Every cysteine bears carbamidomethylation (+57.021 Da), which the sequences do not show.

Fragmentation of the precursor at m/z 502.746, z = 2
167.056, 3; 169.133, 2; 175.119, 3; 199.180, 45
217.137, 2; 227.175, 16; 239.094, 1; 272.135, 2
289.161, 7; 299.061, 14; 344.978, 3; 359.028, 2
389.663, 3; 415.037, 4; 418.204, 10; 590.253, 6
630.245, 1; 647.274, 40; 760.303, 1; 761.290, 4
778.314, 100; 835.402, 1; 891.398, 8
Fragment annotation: 175.119 is y1, 199.180 is a2, 227.175 is b2, 272.135 is y2-NH3, 289.161 is y2, 389.663 is y7²⁺, 418.204 is y3, 590.253 is y5, 630.245 is y6-NH3, 647.274 is y6, 760.303 is y7-H2O, 761.290 is y7-NH3, 778.314 is y7, 891.398 is y8
Peptide matches:
1. IIMGGDENR - near certain
Modified residues: none
Molecular formula: C40H69N13O15S
Monoisotopic mass: 1003.4757 Da
Explained intensity: 88%
Bonds covered: 7 of 8
Protein: Pregnancy-specific beta-1-glycoprotein 8 (PSG8, Q9UQ74)
Neutral mass: 1003.477 Da

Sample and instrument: The sample is from Homo sapiens. Fragmentation type: HCD.